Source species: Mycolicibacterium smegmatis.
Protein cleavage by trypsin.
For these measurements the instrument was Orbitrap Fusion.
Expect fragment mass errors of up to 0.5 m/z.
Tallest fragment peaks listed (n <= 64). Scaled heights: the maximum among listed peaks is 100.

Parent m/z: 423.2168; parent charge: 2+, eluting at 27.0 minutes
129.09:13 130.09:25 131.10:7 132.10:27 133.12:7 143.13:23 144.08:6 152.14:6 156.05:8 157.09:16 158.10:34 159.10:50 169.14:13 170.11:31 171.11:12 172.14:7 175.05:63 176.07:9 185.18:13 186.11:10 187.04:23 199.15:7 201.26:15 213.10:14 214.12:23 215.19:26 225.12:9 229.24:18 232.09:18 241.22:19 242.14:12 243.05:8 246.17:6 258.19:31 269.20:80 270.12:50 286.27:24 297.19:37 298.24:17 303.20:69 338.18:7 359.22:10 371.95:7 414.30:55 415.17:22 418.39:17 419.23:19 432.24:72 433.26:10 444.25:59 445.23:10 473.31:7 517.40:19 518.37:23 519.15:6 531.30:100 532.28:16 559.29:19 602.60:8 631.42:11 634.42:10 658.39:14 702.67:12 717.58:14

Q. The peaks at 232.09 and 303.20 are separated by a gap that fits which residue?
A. The gap amounts to 71.11; the matching residue is alanine (A) at residue mass 71.04.

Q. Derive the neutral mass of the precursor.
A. 844.419 Da, obtained as 2 × (m/z − 1.00728).

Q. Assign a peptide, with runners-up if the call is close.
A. QWVEAGR
Assignment confidence: 99%
Not ruled out: -

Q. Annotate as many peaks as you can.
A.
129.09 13 none
130.09 25 none
131.10 7 none
132.10 27 none
133.12 7 none
143.13 23 none
144.08 6 none
152.14 6 none
156.05 8 none
157.09 16 y1-H2O
158.10 34 none
159.10 50 imm W
169.14 13 none
170.11 31 none
171.11 12 none
172.14 7 none
175.05 63 y1
176.07 9 none
185.18 13 none
186.11 10 none
187.04 23 none
199.15 7 none
201.26 15 none
213.10 14 none
214.12 23 y2-H2O
215.19 26 none
225.12 9 none
229.24 18 none
232.09 18 y2
241.22 19 none
242.14 12 none
243.05 8 none
246.17 6 none
258.19 31 none
269.20 80 none
270.12 50 none
286.27 24 none
297.19 37 b2-H2O
298.24 17 none
303.20 69 y3
338.18 7 none
359.22 10 y6++
371.95 7 none
414.30 55 none
415.17 22 none
418.39 17 none
419.23 19 none
432.24 72 y4
433.26 10 y4 M+1
444.25 59 none
445.23 10 none
473.31 7 none
517.40 19 none
518.37 23 none
519.15 6 none
531.30 100 y5
532.28 16 y5 M+1
559.29 19 none
602.60 8 none
631.42 11 none
634.42 10 none
658.39 14 none
702.67 12 none
717.58 14 none